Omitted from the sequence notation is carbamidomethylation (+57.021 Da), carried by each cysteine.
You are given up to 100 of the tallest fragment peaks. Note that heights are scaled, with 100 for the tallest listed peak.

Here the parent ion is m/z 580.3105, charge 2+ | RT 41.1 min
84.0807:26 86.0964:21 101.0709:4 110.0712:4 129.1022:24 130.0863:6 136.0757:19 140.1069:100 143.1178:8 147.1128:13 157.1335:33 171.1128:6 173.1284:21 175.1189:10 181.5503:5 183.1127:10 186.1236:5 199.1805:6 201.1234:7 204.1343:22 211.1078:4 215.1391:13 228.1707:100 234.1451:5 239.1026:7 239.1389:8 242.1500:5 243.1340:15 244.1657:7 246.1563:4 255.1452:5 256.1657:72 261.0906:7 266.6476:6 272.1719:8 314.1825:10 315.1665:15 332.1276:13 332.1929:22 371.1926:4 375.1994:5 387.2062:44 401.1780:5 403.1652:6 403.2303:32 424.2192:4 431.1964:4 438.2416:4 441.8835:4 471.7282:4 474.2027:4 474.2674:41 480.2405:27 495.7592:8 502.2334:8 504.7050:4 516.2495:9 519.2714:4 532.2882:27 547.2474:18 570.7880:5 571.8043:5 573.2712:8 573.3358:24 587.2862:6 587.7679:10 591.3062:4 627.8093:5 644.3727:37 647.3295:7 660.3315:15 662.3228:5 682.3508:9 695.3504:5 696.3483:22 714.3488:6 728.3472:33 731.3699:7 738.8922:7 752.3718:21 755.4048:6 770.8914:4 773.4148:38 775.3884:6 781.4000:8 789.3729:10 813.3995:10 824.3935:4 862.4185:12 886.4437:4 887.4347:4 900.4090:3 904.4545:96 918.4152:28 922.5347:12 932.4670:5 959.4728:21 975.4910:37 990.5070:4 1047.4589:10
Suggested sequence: K(prop)AMEAVAAQGK (0.90)
Formula: C49H86N14O16S; Precursor mass error: -0.2 ppm; Cleavages seen: 10 of 10; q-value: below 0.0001; Observed mass: 1158.606 Da; Residues whose order the peaks leave open: none
Peak labels: imm(K-NH3) (84.08) | imm(Q) (101.07) | y1-H2O+ (129.10) | y1-NH3+ (130.09) | int. AV-CO (143.12) | y1+ (147.11) | a1+ (157.13) | int. AV (171.11) | y2-H2O+ (186.12) | y2+ (204.13) | a2+ (228.17) | b2-NH3+ (239.14) | int. AVA (242.15) | b2+ (256.17) | int. ME (261.09) | y3-H2O+ (314.18) | y3-NH3+ (315.17) | int. AME (332.13) | y3+ (332.19) | int. EAVA (371.19) | b3+ (387.21) | int. AMEA (403.17) | y4+ (403.23) | int. MEAV (431.20) | y5+ (474.27) | b4+ (516.25) | y6+ (573.34) | b5+ (587.29) | y7+ (644.37) | y8-H2O+ (755.40) | y8+ (773.41) | y9-H2O+ (886.44) | y9-NH3+ (887.43) | y9+ (904.45) | y10+ (975.49)

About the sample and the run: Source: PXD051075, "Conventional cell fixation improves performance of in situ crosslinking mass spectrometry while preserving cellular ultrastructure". Species listed for the study: Escherichia coli and Homo sapiens. Sample conditions: strain: A549; material: cells; treatment: no fixation; dose: 1 mM labeling reagent; time: 30 min labeling; medium: Ham's F-12K with 10% FBS. Protease for the digest: trypsin. Fragment spectra were generated by HCD and measured on Orbitrap Eclipse.